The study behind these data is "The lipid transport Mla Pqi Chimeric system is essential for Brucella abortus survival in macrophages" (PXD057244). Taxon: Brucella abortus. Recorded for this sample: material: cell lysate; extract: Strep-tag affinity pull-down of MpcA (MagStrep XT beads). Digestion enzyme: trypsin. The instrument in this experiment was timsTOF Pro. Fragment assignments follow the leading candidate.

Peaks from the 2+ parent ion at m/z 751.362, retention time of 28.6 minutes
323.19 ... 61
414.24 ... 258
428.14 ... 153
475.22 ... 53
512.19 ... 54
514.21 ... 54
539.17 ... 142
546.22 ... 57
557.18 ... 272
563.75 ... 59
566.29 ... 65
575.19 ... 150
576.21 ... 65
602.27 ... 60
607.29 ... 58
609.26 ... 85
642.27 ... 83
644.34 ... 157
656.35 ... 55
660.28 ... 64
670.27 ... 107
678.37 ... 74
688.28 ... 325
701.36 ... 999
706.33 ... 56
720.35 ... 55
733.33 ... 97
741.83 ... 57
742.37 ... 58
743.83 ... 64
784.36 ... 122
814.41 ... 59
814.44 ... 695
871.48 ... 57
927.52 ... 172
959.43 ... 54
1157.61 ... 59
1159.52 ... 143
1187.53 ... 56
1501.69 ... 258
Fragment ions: 644.34 b6, 742.37 precursor-H2O++, 959.43 y8
Putative peptide: SKAQQTVDNAHM[+15.9949]R - 0.60 or another sequence or form - 0.40
Precursor neutral mass: 1500.709 Da